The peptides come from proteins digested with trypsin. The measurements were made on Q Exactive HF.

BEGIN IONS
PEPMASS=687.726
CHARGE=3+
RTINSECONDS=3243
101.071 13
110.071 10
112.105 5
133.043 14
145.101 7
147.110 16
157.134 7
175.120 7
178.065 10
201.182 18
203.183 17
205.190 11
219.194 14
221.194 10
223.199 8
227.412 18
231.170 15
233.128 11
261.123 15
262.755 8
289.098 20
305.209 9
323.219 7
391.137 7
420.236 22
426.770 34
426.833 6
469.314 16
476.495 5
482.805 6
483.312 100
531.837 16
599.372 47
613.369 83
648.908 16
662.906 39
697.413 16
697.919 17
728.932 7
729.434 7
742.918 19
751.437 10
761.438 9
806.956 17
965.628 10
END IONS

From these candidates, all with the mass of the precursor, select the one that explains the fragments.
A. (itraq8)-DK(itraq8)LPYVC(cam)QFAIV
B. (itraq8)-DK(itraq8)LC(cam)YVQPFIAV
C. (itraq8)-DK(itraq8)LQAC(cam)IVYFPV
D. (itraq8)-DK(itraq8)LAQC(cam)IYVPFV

The answer is A.

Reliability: near certain
Fragment matches: 483.312 = b3++; 613.369 = b5++; 662.906 = b6++; 426.770 = b2++; 420.236 = b1; 742.918 = b7++; 806.956 = b8++; 531.837 = b4++; 261.123 = int PY; 231.170 = y2; 133.043 = imm. C(cam); 101.071 = imm. Q; 233.128 = int PY-CO; 965.628 = b3; 305.209 = cleaved tag